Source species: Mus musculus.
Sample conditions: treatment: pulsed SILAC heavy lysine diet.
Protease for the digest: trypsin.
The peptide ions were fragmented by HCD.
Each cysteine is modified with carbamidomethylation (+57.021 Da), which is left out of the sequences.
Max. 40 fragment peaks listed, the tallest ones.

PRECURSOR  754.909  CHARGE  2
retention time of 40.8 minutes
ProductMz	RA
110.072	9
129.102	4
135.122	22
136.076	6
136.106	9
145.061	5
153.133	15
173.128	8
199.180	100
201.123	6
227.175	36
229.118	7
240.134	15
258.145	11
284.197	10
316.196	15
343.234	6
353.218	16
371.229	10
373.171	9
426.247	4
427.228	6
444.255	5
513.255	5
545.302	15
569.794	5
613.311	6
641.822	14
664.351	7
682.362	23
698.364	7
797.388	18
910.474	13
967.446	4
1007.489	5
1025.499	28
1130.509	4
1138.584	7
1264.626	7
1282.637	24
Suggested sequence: LLGSIDIDHTQYK[Label:13C(6)] [almost certain, 99%]
Cleavages seen: 12 of 12
Order not fixed by the main ion series: none
Assignments:
y1	153.13
y2	316.20
y3	444.26
y4	545.30
y5	682.36
y6	797.39
y7	910.47
y8	1025.50
y8++	513.26
y9	1138.58
y9++	569.79
y10++	613.31
y11	1282.64
y11++	641.82
y12++	698.36
b2	227.18
b3	284.20
b4	371.23
y1-H2O	135.12
y1-NH3	136.11
y3-H2O	426.25
y3-NH3	427.23
y5-H2O	664.35
y8-H2O	1007.49
y11-H2O	1264.63
b4-H2O	353.22
a2	199.18
a4	343.23
int GS	145.06
int SI-CO	173.13
int SI	201.12
int ID	229.12
int LGS-H2O	240.13
int LGS	258.15
int GSID	373.17
immonium H	110.07
immonium Y	136.08